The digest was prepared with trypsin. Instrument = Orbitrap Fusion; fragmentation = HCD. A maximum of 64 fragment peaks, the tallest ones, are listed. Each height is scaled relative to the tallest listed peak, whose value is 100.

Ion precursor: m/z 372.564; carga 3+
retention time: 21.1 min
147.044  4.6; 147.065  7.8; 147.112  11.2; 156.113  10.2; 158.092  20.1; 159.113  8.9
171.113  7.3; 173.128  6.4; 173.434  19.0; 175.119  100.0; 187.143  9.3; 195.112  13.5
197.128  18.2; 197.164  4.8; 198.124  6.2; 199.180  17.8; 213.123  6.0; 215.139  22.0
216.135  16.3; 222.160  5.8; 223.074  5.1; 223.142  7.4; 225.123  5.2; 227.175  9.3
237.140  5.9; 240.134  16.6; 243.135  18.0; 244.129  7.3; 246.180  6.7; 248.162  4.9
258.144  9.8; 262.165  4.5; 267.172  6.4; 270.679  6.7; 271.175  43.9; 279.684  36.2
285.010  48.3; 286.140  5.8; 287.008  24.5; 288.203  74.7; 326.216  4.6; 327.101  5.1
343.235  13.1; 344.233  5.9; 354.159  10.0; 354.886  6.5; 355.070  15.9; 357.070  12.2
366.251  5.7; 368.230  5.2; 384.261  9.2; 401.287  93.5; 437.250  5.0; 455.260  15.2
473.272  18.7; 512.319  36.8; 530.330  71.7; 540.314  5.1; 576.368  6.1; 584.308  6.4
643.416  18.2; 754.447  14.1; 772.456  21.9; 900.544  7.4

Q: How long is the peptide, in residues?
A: Number of residues: 9.

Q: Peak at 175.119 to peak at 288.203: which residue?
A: Subtraction gives 113.084, which matches the residue mass of leucine or isoleucine (L/I) (113.084).

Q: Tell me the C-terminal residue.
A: That is arginine (R).

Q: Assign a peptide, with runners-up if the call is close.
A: SKKEIELLR
Confidence: almost certain, 99%

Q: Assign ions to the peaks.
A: 158.092 [y1-17]; 175.119 [y1]; 198.124 [b2-18]; 199.180 [internal-LL-28]; 215.139 [internal-EI-28]; 216.135 [b2]; 225.123 [internal-EI-18]; 227.175 [internal-LL]; 237.140 [b4(2+)]; 240.134 [internal-KE-18]; 243.135 [internal-EI]; 258.144 [internal-KE]; 271.175 [y2-17]; 288.203 [y2]; 326.216 [b3-18]; 344.233 [b3]; 384.261 [y3-17]; 401.287 [y3]; 455.260 [b4-18]; 473.272 [b4]; 512.319 [y4-18]; 530.330 [y4]; 643.416 [y5]; 754.447 [y6-18]; 772.456 [y6]; 900.544 [y7]

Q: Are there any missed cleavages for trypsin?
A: 2 altogether: after K2 and K3.

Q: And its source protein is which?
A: Methionine aminopeptidase (map1, Q18CI4), residues 6 to 14.

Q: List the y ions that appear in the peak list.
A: y1, y2, y3, y4, y5, y6 and y7.

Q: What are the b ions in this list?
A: b2, b3 and b4.